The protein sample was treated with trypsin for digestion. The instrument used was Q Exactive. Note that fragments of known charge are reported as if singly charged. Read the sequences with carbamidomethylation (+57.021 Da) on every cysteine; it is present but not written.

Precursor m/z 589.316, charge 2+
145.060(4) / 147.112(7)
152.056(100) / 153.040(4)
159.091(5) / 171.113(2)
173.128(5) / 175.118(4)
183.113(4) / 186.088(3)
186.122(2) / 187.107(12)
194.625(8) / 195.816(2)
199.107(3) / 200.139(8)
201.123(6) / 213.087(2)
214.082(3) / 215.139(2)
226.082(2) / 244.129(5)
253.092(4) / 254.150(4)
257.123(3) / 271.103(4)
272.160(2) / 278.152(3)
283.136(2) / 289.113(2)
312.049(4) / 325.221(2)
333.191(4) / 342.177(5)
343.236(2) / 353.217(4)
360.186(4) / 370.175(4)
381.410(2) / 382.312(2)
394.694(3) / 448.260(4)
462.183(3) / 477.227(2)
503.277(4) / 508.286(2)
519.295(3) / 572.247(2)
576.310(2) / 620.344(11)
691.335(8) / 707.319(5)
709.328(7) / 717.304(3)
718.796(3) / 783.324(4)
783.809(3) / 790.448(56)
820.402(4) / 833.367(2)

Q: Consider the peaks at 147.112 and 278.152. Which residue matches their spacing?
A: The gap amounts to 131.040; the matching residue is methionine (M) at residue mass 131.040.

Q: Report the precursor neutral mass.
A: Computed: 1176.617 Da. Method: (m/z − 1.00728) × 2.

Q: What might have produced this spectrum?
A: GSSGVGLTAAVMK
Estimated confidence: confident, 99%
Other possibilities: none close

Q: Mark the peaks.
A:
790.448	y8
620.344	y6
147.112	y1
244.129	int. SGV
254.150	int. GLT-H2O
145.060	b2
271.103	b4-H2O
448.260	y4
370.175	b5-H2O
519.295	y5
214.082	b3-H2O
278.152	y2
272.160	int. GLT
289.113	b4
508.286	y11-H2O++

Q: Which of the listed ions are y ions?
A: y1, y2, y4, y5, y6 and y8.

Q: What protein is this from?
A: DNA replication licensing factor MCM7 (mcm-7, O16297), residues 417 to 429.

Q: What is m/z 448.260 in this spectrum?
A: That peak, m/z 448.260, is y4: the last 4 residues (AVMK), charge 1+.